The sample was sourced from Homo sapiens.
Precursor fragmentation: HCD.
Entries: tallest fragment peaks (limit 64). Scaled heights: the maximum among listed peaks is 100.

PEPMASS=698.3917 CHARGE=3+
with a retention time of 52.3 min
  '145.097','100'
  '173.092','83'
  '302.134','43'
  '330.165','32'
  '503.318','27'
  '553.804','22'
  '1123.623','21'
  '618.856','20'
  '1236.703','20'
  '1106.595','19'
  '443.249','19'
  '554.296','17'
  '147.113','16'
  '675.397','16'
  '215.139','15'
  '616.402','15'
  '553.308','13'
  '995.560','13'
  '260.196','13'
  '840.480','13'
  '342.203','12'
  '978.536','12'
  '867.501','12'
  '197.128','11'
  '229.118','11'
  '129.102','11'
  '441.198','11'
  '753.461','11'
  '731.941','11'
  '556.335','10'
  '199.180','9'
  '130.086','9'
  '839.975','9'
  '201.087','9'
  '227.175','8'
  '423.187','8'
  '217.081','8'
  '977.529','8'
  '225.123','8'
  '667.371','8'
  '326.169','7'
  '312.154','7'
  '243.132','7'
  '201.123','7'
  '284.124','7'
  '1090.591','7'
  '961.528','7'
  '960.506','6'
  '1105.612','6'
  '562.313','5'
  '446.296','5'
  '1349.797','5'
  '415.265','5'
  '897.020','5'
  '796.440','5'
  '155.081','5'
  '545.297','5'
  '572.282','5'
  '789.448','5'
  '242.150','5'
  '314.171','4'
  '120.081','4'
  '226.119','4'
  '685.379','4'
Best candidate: TAELTDLLIQQNHIGSVIK (almost certain)
Modified residues: none | Elemental formula: C92H157N25O30 | Cleavages seen: 16 of 18 | Source protein: BRCA2 and CDKN1A-interacting protein (BCCIP, Q9P287) | Species: Homo sapiens
Identified fragments: 129.10 -> y1-H2O, 130.09 -> y1-NH3, 145.10 -> a2, 147.11 -> y1, 155.08 -> b2-H2O, 173.09 -> b2, 199.18 -> int(LL-CO), 201.09 -> int(AE), 201.12 -> int(DL-CO), 215.14 -> y4-NH3(2+), 217.08 -> int(TD), 225.12 -> int(EL-H2O), 227.18 -> int(LL), 229.12 -> int(DL), 242.15 -> int(IQ), 243.13 -> int(EL), 260.20 -> y2, 284.12 -> b3-H2O, 302.13 -> b3, 312.15 -> int(LTD-H2O), 314.17 -> int(AEL), 330.17 -> int(LTD), 342.20 -> int(DLL), 443.25 -> int(LTDL), 446.30 -> y4, 503.32 -> y5, 553.31 -> y10-H2O(2+), 553.80 -> y10-NH3(2+), 562.31 -> y10(2+), 616.40 -> y6, 618.86 -> y11(2+), 675.40 -> y12(2+), 731.94 -> y13(2+), 753.46 -> y7, 789.45 -> y14(2+), 839.98 -> y15(2+), 840.48 -> y15(2+) 13C, 867.50 -> y8, 978.54 -> y9-NH3, 995.56 -> y9, 1105.61 -> y10-H2O, 1106.60 -> y10-NH3, 1123.62 -> y10, 1236.70 -> y11, 1349.80 -> y12